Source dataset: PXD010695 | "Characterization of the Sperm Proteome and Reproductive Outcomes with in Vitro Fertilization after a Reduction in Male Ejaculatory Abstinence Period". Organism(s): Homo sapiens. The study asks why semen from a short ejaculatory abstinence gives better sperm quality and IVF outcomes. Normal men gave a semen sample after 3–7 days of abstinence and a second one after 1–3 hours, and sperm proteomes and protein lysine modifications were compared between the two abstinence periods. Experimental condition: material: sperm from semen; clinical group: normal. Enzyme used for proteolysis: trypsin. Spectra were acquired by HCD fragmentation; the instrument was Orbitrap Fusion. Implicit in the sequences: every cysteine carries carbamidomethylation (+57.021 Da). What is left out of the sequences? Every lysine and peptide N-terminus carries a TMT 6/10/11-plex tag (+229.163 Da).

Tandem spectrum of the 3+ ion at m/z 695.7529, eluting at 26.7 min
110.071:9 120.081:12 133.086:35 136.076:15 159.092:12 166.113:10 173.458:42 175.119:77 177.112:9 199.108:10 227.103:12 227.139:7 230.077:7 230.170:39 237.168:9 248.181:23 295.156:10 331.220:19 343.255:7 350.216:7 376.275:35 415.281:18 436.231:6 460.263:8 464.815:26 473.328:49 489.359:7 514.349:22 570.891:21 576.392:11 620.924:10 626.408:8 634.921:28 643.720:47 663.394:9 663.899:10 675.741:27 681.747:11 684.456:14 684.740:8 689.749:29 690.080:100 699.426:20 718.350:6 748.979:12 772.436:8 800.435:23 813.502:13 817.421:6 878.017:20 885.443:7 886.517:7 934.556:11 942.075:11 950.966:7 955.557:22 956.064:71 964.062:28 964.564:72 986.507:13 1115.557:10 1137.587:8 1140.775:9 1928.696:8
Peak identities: {"y1+ +R": 175.119, "y2+ +R": 331.220, "y2++": 166.113, "y3+ +E": 460.263, "y4++ +E": 295.156, "y5+ +E": 718.350, "y6+ +V": 817.421, "b1+ +L": 343.255, "b3++ +KE": 415.281, "b4++ +V": 464.815, "b5++ +V": 514.349, "b6+ +L": 1140.775, "b6++": 570.891, "b7++ +Q": 634.921, "b8++ +V": 684.456, "b9++ +E": 748.979, "b10++ +E": 813.502, "b11++ +E": 878.017, "b12++ +R": 956.064, "b7-NH3++": 626.408, "parent-H2O+++": 689.749, "parent-NH3+++": 690.080, "intact tag": 230.170}
Candidate: LKEVVLQVEEERR
Match confidence: 99%
PTMs: only the fixed ones | Elemental formula: C86[13C]8H163N23[15N]2O27 | Theoretical neutral mass: 2084.2359 Da | Error: +0.4 ppm | Backbone bonds with an ion: 11 of 12 | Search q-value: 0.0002 | Protein: Myosin-14 (MYH14, Q7Z406) | Measured neutral mass: 2084.237 Da | Residues whose order the peaks leave open: K2-E3